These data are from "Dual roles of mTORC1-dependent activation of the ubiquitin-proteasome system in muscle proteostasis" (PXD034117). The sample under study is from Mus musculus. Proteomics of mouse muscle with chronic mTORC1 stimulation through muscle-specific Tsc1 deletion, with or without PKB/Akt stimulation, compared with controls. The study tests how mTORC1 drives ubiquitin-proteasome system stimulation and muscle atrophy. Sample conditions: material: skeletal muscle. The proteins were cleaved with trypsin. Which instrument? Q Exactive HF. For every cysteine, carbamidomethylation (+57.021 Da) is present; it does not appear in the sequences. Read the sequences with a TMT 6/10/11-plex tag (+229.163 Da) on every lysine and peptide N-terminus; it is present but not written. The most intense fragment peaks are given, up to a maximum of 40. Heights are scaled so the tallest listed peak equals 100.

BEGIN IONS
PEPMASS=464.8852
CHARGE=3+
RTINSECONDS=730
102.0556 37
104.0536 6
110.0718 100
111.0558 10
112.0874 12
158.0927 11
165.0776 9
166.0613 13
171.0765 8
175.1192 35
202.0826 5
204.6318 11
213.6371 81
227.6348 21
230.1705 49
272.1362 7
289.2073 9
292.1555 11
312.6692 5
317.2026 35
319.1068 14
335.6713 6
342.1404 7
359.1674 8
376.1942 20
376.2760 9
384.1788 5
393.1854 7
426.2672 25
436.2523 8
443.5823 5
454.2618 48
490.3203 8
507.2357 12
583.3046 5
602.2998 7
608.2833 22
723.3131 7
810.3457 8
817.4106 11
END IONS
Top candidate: SHESDTMSNR, 99%
Modifications: only the fixed ones; Formula: C51[13C]4H90N17[15N]O22S; Mass error: +2.5 ppm; Bond coverage: 8 of 9; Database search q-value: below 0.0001; From protein: E3 ubiquitin-protein ligase UBR3 (Ubr3, Q5U430)
Ion assignments:
immonium E 102.0556
immonium M 104.0536
immonium H 110.0718
immonium R-17 112.0874
y(1)-17 158.0927
y(1) 175.1192
int(SN) 202.0826
b(2)^2 227.6348
cleaved tag 230.1705
y(2)-17 272.1362
a(1) 289.2073
b(3)^2 292.1555
b(1) 317.2026
b(4)^2 335.6713
y(3)-17 359.1674
y(3) 376.1942
b(5)-18^2 384.1788
b(5)^2 393.1854
a(2) 426.2672
b(2)-18 436.2523
b(2) 454.2618
y(4) 507.2357
b(3) 583.3046
y(5) 608.2833
y(6) 723.3131
y(7) 810.3457